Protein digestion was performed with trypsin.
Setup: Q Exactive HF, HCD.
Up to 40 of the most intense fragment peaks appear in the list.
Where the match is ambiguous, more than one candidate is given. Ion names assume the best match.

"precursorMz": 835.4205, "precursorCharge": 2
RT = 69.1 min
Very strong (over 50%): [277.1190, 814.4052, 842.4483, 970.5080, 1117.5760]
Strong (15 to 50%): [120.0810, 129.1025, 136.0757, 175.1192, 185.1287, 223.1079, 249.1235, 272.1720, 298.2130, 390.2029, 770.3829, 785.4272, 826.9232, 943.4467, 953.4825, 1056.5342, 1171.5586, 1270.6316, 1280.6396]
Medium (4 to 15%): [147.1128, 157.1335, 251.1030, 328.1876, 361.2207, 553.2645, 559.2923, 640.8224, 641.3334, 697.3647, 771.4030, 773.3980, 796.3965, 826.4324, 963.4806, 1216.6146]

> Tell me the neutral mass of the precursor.
Multiplying (m/z − 1.00728) by 2 gives a neutral mass of 1668.826 Da.

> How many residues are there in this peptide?
Residues: 14.

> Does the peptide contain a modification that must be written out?
Nope.

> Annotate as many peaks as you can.
175.1192 [y1 +R] | 272.1720 [y2 +P] | 785.4272 [y7] | 842.4483 [y8 +G] | 970.5080 [y9 +Q] | 1117.5760 [y10 +F] | 559.2923 [y10++] | 1280.6396 [y11 +Y] | 640.8224 [y11++] | 697.3647 [y12++ +L] | 277.1190 [b2 +FE] | 390.2029 [b3 +L] | 553.2645 [b4 +Y] | 953.4825 [y9-NH3] | 249.1235 [a2] | 120.0810 [imm. F] | 136.0757 [imm. Y]

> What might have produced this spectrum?
FELYFQGPSSNKPR
Estimated confidence: almost certain